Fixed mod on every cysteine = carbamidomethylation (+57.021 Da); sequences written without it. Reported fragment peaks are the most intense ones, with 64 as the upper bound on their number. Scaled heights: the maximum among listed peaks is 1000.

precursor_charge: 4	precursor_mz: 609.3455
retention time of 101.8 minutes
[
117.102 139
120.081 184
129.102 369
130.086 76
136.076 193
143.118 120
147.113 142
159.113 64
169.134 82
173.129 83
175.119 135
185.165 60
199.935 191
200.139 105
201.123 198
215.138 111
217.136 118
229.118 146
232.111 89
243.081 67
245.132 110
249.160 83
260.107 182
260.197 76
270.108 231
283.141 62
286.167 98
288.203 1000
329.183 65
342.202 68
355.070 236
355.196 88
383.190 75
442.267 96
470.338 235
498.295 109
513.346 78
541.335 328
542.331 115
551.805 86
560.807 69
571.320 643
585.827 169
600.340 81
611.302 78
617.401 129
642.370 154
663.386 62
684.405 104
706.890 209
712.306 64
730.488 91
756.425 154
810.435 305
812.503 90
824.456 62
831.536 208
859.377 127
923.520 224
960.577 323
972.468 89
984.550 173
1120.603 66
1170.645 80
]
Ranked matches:
1) AKEIVPGDIVEISVGDKIPADIR | 99%
Chemical formula: C108H184N28O35
Calculated mass: 2433.3479 Da
Precursor error: +2.1 ppm
Share of listed intensity explained: 51%
Cleavages seen: 15 of 22
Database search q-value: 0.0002
Source protein: P-type Ca(2+) transporter (GEV33_006552, A0A8J6HKA9)
Organism: Tenebrio molitor
Stretches of unproven order: A1-K2, P6-D8, S13-V14, G15-D16, P19-D21
Assigned peaks:
175.119: y1
288.203: y2
571.320: y5
286.167: y5++
684.405: y6
812.503: y7
984.550: y9
1170.645: y11
585.827: y11++
642.370: y12++
706.890: y13++
756.425: y14++
200.139: b2
329.183: b3
442.267: b4
541.335: b5
810.435: b8
923.520: b9
173.129: internal-IS-CO
201.123: internal-IS
229.118: internal-DI
270.108: internal-PGD
342.202: internal-EIV
383.190: internal-PGDI
611.302: internal-PGDIVE
Likely co-fragmented peptide: VCETLFPILK, 2+, precursor 610.34. Ions: y1 147.113, b2 260.107, y2 260.197, y4 470.338, y5 617.401, y6 730.488, y7 831.536, y8 960.577, y9 1120.603

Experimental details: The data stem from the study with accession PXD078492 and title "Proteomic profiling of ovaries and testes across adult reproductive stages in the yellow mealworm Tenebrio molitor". Source organism: Tenebrio molitor. The study profiles the proteomes of adult yellow mealworm gonads to follow reproductive ageing. Ovaries and testes were taken from one eclosion cohort at 1, 20 and 50 days after eclosion: newly emerged adults, peak oviposition and post-peak. Recorded for this sample: material: ovary; time: 1 days post-eclosion. Cleavage enzyme: trypsin. Spectra were acquired by HCD fragmentation; the instrument was Q Exactive HF.